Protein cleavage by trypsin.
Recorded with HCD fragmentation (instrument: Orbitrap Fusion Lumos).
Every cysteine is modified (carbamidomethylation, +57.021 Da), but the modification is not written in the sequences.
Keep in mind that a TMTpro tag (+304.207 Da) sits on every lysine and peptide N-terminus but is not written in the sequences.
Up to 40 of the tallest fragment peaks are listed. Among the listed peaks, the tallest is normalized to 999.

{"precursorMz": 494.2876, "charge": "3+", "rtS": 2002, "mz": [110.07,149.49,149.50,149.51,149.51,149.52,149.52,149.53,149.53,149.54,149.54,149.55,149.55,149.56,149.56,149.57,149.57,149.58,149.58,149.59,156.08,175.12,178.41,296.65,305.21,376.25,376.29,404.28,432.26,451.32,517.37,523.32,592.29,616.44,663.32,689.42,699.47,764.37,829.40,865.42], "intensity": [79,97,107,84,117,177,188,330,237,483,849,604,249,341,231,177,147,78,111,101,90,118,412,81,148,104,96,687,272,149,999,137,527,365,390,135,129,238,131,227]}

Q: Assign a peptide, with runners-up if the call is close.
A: VIVTTACGSLR (confidence 99%)

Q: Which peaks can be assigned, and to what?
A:
175.12  y1
296.65  y5^2
305.21  cleaved tag
376.29  a1
404.28  b1
432.26  y4
517.37  b2
592.29  y5
616.44  b3
663.32  y6
699.47  b4-H2O
764.37  y7
865.42  y8

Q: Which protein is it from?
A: S-methyl-5'-thioadenosine phosphorylase (MTAP, Q13126), residues 89 to 99.

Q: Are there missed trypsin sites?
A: Missed sites: 0.

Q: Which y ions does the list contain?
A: y1, y4, y5, y6, y7 and y8.

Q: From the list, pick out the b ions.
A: b1, b2 and b3.